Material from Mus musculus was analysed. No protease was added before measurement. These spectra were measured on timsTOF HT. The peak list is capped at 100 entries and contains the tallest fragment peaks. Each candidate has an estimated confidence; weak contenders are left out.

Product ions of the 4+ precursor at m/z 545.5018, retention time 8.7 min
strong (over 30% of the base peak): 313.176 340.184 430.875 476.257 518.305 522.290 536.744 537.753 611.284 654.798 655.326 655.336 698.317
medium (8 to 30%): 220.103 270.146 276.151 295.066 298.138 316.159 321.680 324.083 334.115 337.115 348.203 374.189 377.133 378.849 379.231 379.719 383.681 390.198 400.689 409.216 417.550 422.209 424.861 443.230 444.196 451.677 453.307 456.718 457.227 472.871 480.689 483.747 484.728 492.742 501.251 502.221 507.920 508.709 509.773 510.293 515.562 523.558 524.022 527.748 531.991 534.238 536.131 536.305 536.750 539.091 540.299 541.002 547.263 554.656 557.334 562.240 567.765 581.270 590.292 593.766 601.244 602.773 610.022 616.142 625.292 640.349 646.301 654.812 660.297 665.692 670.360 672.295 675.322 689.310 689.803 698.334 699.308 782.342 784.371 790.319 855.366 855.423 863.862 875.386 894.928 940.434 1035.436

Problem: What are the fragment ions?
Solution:
611.284	y10++
654.798	y11++
340.184	b3
698.317	y12++
655.326	b6
522.290	b5-H2O
501.251	y8-H2O++
541.002	prec-H2O++++
689.803	y12-NH3++
540.299	b5
567.765	y9++
602.773	y10-NH3++
378.849	y9+++
940.434	b9-H2O
784.371	b7
390.198	y3
276.151	y2
863.862	y15++
689.310	y12-H2O++

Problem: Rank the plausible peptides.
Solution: PEILSDESSSDEDEKKNKE - 0.99